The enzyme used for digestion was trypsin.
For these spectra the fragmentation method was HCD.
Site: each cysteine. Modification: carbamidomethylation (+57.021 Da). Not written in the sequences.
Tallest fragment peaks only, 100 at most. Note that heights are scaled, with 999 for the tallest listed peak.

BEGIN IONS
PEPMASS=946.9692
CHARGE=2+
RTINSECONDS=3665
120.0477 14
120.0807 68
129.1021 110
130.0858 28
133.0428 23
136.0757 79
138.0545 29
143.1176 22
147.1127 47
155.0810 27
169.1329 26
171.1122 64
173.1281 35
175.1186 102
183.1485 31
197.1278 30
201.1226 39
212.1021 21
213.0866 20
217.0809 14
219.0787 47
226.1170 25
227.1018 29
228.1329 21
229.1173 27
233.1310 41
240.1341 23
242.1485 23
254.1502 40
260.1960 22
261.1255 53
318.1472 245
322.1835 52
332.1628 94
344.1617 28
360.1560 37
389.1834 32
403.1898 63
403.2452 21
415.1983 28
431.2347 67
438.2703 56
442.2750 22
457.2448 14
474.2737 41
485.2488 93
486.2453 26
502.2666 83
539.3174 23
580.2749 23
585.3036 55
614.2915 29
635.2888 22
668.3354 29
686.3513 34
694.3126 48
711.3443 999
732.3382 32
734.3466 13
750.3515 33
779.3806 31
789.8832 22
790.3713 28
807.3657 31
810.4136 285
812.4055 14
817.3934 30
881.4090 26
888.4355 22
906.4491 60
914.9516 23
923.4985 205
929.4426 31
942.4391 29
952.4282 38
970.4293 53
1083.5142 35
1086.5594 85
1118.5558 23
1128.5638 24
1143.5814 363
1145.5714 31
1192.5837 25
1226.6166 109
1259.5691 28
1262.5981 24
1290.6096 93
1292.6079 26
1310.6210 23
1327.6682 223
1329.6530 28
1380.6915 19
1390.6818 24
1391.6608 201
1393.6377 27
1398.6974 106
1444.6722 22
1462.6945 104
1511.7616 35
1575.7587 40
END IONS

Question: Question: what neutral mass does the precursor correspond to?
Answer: M = (m/z − 1.00728) × 2 = 1891.924 Da.

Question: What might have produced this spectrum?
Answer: VAM[+15.9949]LATM[+15.9949]GYIVPEYFR [0.99]

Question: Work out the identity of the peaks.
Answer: 120.0807: imm. F, 136.0757: imm. Y, 143.1176: a2, 169.1329: int. VP-28, 171.1122: b2, 175.1186: y1, 197.1278: int. VP, 219.0787: int. AM[+15.9949], 227.1018: int. PE, 233.1310: int. M[+15.9949]L-28, 254.1502: b3-64, 261.1255: int. M[+15.9949]L, 318.1472: b3, 322.1835: y2, 332.1628: int. AM[+15.9949]L, 431.2347: b4, 438.2703: b5-64, 474.2737: a5, 485.2488: y3, 502.2666: b5, 539.3174: b6-64, 585.3036: b6-18, 614.2915: y4, 686.3513: b7-64, 694.3126: y5-17, 711.3443: y5, 732.3382: b7-18, 750.3515: b7, 779.3806: y13-18^2, 807.3657: b8, 810.4136: y6, 888.4355: y15-18^2, 923.4985: y7, 942.4391: a9, 952.4282: b9-18, 970.4293: b9, 1083.5142: b10, 1086.5594: y8, 1143.5814: y9, 1226.6166: y10-64, 1290.6096: y10, 1327.6682: y11-64, 1390.6818: b13-18, 1391.6608: y11, 1398.6974: y12-64, 1444.6722: y12-18, 1462.6945: y12

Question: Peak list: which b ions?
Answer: b2, b3, b4, b5, b7, b8, b9 and b10.